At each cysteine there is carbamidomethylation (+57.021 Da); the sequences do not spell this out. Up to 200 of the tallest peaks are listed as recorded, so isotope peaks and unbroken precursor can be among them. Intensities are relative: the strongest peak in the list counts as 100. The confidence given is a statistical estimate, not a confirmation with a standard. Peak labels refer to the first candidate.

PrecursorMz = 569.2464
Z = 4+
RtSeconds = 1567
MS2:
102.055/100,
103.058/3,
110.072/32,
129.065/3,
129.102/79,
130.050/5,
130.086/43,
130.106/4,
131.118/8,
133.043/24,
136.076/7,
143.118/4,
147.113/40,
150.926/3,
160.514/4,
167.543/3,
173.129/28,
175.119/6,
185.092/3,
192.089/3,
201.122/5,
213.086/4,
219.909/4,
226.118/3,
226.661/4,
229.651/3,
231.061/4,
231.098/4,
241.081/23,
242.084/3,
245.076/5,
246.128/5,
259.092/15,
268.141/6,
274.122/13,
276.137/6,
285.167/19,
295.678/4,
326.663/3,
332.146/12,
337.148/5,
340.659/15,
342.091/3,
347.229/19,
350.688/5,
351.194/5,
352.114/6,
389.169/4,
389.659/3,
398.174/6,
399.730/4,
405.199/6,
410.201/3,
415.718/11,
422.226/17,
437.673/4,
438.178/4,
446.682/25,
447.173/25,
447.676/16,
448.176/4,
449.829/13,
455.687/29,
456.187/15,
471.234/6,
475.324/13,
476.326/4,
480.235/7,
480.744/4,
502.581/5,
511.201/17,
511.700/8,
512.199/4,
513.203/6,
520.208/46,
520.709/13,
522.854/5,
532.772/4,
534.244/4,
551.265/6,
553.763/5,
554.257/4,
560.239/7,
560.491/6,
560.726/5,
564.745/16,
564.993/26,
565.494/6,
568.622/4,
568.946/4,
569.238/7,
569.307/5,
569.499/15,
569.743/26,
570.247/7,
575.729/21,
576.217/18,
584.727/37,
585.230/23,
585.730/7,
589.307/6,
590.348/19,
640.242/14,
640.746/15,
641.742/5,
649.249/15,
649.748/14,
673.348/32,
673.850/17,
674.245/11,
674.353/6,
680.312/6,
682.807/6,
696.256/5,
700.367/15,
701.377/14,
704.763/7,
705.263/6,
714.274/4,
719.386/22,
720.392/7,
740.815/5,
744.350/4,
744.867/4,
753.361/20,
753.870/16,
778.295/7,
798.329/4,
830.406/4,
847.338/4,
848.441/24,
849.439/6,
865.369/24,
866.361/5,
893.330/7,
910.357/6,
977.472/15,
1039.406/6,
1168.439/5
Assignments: y1 = 147.113; y3 = 347.229; y4 = 475.324; y5 = 590.348; y5^2 = 295.678; y6 = 719.386; y7 = 848.441; y8 = 977.472; y9^2 = 553.763; y11^2 = 682.807; b2 = 285.167; b3 = 422.226; b4 = 551.265; b4^2 = 276.137; b5 = 680.312; b5^2 = 340.659; b6^2 = 398.174; b7 = 910.357; b7^2 = 455.687; b8 = 1039.406; b8^2 = 520.208; b9 = 1168.439; b9^2 = 584.727; b10^2 = 649.249; b12^2 = 778.295; y1-H2O = 129.102; y1-NH3 = 130.086; y4-NH3^2 = 229.651; y6-H2O^2 = 351.194; y7-H2O^2 = 415.718; y8-H2O^2 = 480.235; b2-NH3 = 268.141; b3-NH3 = 405.199; b4-NH3 = 534.244; b5-NH3^2 = 332.146; b6-H2O^2 = 389.169; b6-NH3^2 = 389.659; b7-NH3 = 893.330; b7-H2O^2 = 446.682; b7-NH3^2 = 447.173; b8-H2O^2 = 511.201; b9-H2O^2 = 575.729; b9-NH3^2 = 576.217; b10-H2O^2 = 640.242; b10-NH3^2 = 640.746; b11-H2O^2 = 704.763; precursor-H2O^4 = 564.745; precursor-NH3^4 = 564.993; internal TV-CO = 173.129; internal TV = 201.122; internal DD = 231.061; internal EE-CO = 231.098; internal EE-H2O = 241.081; internal ED = 245.076; internal EE = 259.092; immonium E = 102.055; immonium H = 110.072; immonium E iso1 = 103.058; y1-H2O iso1 = 130.106; internal EE-H2O iso1 = 242.084; b7-NH3^2 iso1 = 447.676; b7-NH3^2 iso2 = 448.176; b7^2 iso1 = 456.187; y4 iso1 = 476.326; b8-H2O^2 iso1 = 511.700; b8-H2O^2 iso2 = 512.199; b8^2 iso1 = 520.709; b9^2 iso1 = 585.230; b9^2 iso2 = 585.730; b10^2 iso1 = 649.748; b11-H2O^2 iso1 = 705.263; y6 iso1 = 720.392; y7 iso1 = 849.439
Shortlist:
* QRHEEDDEEEEEEDKTVK [almost certain]
PTMs: none
Molecular formula: C90H140N26O43
Calculated mass: 2272.9568 Da
Mass error: -0.1 ppm
Matched intensity: 70%
Bond coverage: 15 of 17
Protein match: Cilia- and flagella-associated protein 43 (CFAP43, Q8NDM7)
Protein's organism: Homo sapiens
Observed mass: 2272.956 Da

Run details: The sample was obtained from Homo sapiens. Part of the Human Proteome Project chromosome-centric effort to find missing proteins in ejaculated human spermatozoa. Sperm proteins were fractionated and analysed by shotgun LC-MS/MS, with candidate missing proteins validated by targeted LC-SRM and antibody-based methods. Enzyme: trypsin. MS2 fragmentation method: HCD.